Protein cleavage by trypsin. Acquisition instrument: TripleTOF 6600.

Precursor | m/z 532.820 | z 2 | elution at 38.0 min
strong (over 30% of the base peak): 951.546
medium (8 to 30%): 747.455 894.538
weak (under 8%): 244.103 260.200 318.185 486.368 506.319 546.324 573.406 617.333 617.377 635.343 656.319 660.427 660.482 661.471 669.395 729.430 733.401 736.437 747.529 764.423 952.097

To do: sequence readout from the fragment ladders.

The precursor, m/z 532.820 with charge state 2+, has neutral mass 1063.625 Da.

y ladder (C-terminus first), start = water + proton (19.018):
y2 260.200: +241.182 = possibly K + L/I (order not shown)
y4 486.368: +226.168 = a gap consistent with L/I + L/I
y5 573.406: +87.038 = S
y6 660.427: +87.021 = S
y7 747.455: +87.028 = S
y8 894.538: +147.083 = F
y9 951.546: +57.008 = G
Beyond the last y ion, up to the whole peptide (MH+): 113.09 = L/I

That gives LGFSSS<gap 226.168><gap 241.182>; these steps do not settle the rest. L is written for L/I.

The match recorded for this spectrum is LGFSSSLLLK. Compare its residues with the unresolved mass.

The gap of 226.168 is LL, calculated 226.168.
The gap of 241.182 is LK, calculated 241.179.
Peptide mass: 1063.628 Da (calculated).

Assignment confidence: very high, 99%
Peak identities: y2 = 260.200 | b3 = 318.185 | y4 = 486.368 | y5 = 573.406 | y6 = 660.427 | y7 = 747.455 | y8 = 894.538 | y9 = 951.546